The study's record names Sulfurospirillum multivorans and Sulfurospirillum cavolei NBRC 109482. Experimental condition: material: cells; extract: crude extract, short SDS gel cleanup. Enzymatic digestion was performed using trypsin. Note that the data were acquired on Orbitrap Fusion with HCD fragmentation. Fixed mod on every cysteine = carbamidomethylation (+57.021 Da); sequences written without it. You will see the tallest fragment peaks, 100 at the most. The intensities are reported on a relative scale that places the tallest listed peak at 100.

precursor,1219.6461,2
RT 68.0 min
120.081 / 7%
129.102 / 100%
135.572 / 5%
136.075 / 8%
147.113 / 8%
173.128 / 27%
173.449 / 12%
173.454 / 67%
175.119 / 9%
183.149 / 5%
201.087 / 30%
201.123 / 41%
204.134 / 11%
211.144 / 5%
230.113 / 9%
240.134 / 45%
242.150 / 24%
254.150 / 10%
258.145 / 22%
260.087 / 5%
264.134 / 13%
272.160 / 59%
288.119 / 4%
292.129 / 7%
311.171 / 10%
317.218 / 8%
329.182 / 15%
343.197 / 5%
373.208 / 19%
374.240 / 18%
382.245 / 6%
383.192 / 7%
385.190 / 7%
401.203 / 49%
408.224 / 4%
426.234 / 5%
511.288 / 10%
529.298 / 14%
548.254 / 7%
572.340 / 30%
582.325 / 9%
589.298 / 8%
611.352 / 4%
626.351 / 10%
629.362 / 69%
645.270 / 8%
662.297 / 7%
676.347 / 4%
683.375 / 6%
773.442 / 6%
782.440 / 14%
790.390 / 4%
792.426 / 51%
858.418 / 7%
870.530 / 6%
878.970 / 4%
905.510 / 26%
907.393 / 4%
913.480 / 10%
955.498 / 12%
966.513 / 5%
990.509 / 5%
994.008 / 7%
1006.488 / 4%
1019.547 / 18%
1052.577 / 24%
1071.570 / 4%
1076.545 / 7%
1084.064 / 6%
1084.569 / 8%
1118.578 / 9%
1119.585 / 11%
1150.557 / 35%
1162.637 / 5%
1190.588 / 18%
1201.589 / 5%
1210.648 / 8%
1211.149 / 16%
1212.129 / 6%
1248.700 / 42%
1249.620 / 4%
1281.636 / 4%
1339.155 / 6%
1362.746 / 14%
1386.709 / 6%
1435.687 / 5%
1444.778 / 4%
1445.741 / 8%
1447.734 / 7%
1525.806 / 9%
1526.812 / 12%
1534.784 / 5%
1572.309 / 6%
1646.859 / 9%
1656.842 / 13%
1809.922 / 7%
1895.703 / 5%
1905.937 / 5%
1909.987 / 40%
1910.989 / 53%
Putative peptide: SIAEKPGVMYNPVFIYGPTGLGK (near certain, 99%)
Modified residues: none; Formula: C114H176N26O31S; Explained intensity: 75%; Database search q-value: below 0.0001
Explained peaks:
  147.11 y1
  204.13 y2
  317.22 y3
  374.24 y4
  572.34 y6
  629.36 y7
  792.43 y8
  905.51 y9
  1052.58 y10
  1248.70 y12
  1362.75 y13
  1525.81 y14
  1656.84 y15
  1909.99 y18
  955.50 y18^2
  1019.55 y19^2
  1084.06 y20^2
  1119.59 y21^2
  201.12 b2
  272.16 b3
  401.20 b4
  529.30 b5
  626.35 b6
  683.38 b7
  782.44 b8
  913.48 b9
  1076.55 b10
  1190.59 b11
  1386.71 b13
  1646.86 b15
  1809.92 b16
  129.10 y1-H2O
  611.35 y7-H2O
  254.15 b3-H2O
  383.19 b4-H2O
  511.29 b5-H2O
  173.13 a2
  373.21 a4
  1210.65 precursor-H2O^2
  201.09 internal AE
  240.13 internal EK-H2O
  258.15 internal EK
  311.17 internal NPV
  329.18 internal AEK
  382.25 internal KPGV
  385.19 internal PGVM
  426.23 internal AEKP
  548.25 internal PGVMY
  662.30 internal PGVMYN
  120.08 imm F
  136.08 imm Y
  1084.57 y20^2 iso1
  1211.15 precursor-H2O^2 iso1
  1526.81 y14 iso1
  1910.99 y18 iso1